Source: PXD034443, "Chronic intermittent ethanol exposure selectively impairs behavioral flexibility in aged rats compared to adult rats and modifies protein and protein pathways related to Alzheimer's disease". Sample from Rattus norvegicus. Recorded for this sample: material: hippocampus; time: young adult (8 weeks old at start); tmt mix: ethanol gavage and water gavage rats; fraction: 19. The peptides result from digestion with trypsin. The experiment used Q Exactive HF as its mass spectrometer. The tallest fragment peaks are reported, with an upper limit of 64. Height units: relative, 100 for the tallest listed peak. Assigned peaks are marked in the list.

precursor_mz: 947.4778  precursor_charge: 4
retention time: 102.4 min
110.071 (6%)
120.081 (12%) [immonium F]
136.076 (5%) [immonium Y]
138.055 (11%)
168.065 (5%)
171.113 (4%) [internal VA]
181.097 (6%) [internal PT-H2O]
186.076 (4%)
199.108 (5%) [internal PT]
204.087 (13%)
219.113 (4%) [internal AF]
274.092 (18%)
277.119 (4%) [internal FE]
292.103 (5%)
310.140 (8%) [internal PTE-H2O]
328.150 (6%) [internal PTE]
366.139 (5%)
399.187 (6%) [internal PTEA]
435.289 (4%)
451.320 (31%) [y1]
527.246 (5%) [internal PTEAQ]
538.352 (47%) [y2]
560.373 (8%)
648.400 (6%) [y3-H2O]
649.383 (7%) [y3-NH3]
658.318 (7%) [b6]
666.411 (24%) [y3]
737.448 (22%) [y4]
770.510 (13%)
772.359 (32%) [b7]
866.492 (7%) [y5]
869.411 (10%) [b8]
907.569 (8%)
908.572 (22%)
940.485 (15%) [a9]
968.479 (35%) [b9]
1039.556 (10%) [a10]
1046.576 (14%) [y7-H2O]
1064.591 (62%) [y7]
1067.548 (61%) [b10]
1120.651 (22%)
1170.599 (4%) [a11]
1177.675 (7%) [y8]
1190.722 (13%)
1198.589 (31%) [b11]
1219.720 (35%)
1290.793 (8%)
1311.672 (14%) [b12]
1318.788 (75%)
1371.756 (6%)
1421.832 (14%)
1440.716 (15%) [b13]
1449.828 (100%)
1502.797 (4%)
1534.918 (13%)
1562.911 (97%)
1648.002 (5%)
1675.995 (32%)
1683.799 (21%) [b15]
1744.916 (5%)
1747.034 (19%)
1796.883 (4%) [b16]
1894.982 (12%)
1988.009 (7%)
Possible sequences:
- SAIRDDNPVVMLENELM(ox)YGVAFELPTEAQSK(tmtpro) - 0.99
PTMs: oxidation on M17 and a TMTpro tag on K31; Elemental formula: C159[13C]7H265N39[15N]2O55S2; Intensity explained: 48%; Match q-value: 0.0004; Taxon: Rattus norvegicus; Stretches of unproven order: S1-D6, N14-E15, M17-E23, P25-T26